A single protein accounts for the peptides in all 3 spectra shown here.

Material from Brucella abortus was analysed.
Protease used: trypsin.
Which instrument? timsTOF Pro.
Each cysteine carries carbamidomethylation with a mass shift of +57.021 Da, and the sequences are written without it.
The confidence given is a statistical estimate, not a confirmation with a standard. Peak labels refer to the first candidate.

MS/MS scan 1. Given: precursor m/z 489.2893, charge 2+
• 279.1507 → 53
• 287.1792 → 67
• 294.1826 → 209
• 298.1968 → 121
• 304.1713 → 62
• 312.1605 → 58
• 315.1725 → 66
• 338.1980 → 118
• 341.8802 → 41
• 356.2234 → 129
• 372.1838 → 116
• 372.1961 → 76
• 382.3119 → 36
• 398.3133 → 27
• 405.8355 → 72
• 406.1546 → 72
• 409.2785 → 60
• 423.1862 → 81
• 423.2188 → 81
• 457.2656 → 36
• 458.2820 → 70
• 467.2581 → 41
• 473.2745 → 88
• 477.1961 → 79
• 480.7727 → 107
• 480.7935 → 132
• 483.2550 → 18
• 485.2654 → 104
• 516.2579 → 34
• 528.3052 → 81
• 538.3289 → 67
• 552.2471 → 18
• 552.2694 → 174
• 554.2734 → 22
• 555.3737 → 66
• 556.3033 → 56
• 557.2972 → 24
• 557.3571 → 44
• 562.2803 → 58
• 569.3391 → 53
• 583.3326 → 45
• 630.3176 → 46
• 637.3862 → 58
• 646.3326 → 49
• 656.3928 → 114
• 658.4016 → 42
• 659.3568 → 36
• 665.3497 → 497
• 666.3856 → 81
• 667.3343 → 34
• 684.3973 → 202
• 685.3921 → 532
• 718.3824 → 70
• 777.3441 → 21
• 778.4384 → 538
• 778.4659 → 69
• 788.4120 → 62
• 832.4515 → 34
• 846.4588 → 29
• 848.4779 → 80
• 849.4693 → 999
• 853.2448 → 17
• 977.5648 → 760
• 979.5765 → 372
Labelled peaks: 294.18: y2, 423.22: y3, 552.27: y4, 665.35: y5, 778.44: y6, 849.47: y7, 684.40: b6, 832.45: y7-NH3, 409.28: b4-NH3, 538.33: b5-NH3, 666.39: b6-H2O, 480.77: prec-NH3²⁺, 977.56: prec, 485.27: internal-LLEE
Proposed peptide: KALLEEFK, probability 0.99

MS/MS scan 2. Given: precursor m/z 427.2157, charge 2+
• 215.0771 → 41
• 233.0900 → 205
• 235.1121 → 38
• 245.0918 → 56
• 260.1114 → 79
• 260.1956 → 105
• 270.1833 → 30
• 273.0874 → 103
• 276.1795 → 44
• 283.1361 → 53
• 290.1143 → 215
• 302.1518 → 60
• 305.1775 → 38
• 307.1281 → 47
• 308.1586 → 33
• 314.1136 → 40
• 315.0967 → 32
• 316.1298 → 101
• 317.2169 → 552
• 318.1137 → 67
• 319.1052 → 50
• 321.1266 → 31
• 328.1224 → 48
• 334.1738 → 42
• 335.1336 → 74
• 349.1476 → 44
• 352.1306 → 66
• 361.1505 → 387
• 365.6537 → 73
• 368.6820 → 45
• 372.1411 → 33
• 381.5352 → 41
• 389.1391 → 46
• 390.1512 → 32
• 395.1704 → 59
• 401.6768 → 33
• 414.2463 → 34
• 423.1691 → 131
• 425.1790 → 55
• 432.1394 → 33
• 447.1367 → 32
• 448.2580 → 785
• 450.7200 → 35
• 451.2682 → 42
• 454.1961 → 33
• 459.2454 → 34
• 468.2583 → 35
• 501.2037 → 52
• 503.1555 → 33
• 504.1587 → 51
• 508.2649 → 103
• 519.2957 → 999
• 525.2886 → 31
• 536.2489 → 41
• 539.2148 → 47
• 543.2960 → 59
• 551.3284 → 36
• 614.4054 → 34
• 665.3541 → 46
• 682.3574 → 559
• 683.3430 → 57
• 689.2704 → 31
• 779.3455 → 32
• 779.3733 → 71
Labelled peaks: 260.20: y2, 317.22: y3, 448.26: y4, 519.30: y5, 682.36: y6, 335.13: b3, 779.37: y7-NH3, 302.15: internal-MGI, 349.15: internal-NYA, 423.17: internal-YAMG
Proposed peptide: GNYAMGIK, probability 0.99

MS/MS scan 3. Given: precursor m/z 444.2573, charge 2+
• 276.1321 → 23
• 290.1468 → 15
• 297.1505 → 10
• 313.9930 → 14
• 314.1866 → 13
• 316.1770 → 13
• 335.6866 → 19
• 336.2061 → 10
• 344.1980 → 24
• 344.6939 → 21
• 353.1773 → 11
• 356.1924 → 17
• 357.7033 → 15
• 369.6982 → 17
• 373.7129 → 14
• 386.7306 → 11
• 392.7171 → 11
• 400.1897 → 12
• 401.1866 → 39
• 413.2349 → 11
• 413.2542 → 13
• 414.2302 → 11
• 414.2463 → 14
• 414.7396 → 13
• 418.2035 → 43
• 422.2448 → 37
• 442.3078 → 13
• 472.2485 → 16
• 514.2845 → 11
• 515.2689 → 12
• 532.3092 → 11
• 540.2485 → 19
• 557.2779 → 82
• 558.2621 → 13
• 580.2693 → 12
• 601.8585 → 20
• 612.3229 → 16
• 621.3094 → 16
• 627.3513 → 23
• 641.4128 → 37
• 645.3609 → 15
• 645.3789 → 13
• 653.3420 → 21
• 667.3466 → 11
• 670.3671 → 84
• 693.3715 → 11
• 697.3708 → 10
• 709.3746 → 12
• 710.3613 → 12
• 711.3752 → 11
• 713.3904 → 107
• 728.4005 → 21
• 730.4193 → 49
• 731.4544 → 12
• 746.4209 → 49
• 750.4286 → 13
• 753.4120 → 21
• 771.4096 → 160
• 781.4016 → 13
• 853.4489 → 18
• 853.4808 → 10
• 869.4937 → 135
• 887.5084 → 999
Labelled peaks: 290.15: y2, 418.20: y3, 344.20: y5²⁺, 713.39: b6, 400.19: y3-H2O, 557.28: y4-NH3, 670.37: y5-NH3, 335.69: y5-NH3²⁺, 771.41: y6-NH3, 887.51: prec
Proposed peptide: VTLRQDR, probability 0.90

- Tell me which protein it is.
  Large ribosomal subunit protein uL5 (rplE, Q57CS0).

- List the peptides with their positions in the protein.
  KALLEEFK (20-27), VTLRQDR (95-101), GNYAMGIK (132-139).

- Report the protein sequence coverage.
  They cover 23 of 185 residues (12%).